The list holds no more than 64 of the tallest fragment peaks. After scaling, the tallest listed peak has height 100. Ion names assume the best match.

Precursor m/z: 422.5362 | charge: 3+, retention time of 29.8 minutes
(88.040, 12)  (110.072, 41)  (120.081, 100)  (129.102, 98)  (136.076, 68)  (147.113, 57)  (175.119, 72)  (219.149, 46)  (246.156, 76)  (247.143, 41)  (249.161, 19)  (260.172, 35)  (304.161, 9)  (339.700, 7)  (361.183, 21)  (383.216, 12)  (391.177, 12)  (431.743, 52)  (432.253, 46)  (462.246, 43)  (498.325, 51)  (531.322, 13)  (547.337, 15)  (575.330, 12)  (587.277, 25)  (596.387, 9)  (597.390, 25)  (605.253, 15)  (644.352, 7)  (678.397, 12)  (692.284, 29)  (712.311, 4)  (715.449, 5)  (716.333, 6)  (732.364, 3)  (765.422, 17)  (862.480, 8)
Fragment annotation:
175.119	y1 +R
304.161	y2 +E
432.253	y3 +K
531.322	y4 +V
678.397	y5 +F
339.700	y5 2+
765.422	y6 +S
383.216	y6 2+
862.480	y7 +P
431.743	y7 2+
120.081	imm(F)
Rank 1: NEGCPSFVKER [0.99]
Modified residues: none
Monoisotopic mass: 1264.5870 Da
Protein: THO complex subunit 1 (Thoc1, Q8R3N6)
Residues: 393-403
Observed mass: 1264.587 Da
Residues the ladder does not order: N1-C4

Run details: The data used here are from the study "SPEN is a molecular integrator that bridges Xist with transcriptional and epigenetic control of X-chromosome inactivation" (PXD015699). Sample species: Mus musculus. Sample details: material: nuclear extract; extract: GFP-trap immunoprecipitate. Enzyme used for proteolysis: trypsin. The measurements used Q Exactive HF-X as the mass spectrometer and HCD for fragmentation.